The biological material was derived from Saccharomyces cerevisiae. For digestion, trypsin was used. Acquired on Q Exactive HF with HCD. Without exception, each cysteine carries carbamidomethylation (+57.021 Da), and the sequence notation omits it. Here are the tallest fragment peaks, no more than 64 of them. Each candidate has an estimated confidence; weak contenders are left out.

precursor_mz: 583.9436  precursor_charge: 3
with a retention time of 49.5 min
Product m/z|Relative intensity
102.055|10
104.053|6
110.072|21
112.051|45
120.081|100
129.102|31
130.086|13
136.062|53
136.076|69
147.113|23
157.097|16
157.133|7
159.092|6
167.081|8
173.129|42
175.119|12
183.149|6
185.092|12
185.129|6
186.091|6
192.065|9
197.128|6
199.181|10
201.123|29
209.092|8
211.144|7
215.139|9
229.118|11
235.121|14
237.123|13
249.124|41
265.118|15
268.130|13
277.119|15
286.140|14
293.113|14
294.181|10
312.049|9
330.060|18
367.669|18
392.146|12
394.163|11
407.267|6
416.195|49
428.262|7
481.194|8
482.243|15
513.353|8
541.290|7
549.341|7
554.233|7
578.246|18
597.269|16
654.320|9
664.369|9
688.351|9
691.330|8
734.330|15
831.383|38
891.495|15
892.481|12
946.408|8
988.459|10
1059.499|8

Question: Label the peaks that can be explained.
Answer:
147.113 y1
482.243 y4
597.269 y5
734.330 y6
367.669 y6++
831.383 y7
416.195 y7++
946.408 y8
1059.499 y9
185.092 b2
286.140 b3
578.246 b5
691.330 b6
129.102 y1-H2O
130.086 y1-NH3
167.081 b2-H2O
268.130 b3-H2O
157.097 a2
201.123 internal LD-CO
229.118 internal LD
235.121 internal PH
237.123 internal TY-CO
265.118 internal TY
293.113 internal YE
394.163 internal TYE
481.194 internal STYE
554.233 internal PHDFG
102.055 immonium E
104.053 immonium M
110.072 immonium H
120.081 immonium F
136.076 immonium Y

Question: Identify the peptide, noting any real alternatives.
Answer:
  PSTYEILDPHDFGMK, 99%

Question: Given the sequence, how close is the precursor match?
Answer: The calculated m/z equals 583.9433; accordingly, the error equals +0.6 ppm.

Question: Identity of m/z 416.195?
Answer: mz=416.195; ion=y7++; description=the last 7 residues (PHDFGMK), charge 2+